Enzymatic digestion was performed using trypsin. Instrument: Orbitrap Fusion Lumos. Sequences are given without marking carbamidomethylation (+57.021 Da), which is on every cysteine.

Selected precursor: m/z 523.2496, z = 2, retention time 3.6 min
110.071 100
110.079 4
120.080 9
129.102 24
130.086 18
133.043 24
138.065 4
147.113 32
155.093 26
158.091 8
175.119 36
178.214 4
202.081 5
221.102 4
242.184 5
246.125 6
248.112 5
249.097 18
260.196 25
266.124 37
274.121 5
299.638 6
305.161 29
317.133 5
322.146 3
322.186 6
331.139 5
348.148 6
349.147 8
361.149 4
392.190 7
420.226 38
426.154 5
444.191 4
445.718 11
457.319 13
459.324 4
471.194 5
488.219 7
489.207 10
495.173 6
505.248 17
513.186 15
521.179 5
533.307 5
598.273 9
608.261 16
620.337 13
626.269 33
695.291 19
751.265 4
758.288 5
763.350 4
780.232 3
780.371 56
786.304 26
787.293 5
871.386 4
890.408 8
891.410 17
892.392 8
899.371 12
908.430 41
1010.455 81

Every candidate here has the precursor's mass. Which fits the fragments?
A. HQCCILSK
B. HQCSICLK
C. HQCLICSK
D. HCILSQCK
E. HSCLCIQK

B
Totals of matched b and y ions: 7 for A, 12 for B, 7 for C, 3 for D and 3 for E.

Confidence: 0.99
Explained peaks: [(110.07, "imm. H"), (780.37, "y6"), (908.43, "y7"), (420.23, "y3"), (266.12, "b2"), (626.27, "b5"), (147.11, "y1"), (786.30, "b6"), (260.20, "y2"), (129.10, "y1-H2O"), (133.04, "imm. C(cam)"), (130.09, "y1-NH3"), (249.10, "b2-NH3"), (891.41, "y7-NH3"), (608.26, "b5-H2O"), (513.19, "b4"), (620.34, "y5"), (445.72, "y7-H2O 2+"), (489.21, "QCSI internal"), (598.27, "a5"), (495.17, "b4-H2O"), (246.13, "IC-CO internal"), (521.18, "CSIC internal"), (242.18, "y2-H2O"), (533.31, "y4"), (426.15, "b3"), (274.12, "IC internal"), (248.11, "b2-H2O"), (763.35, "y6-NH3")]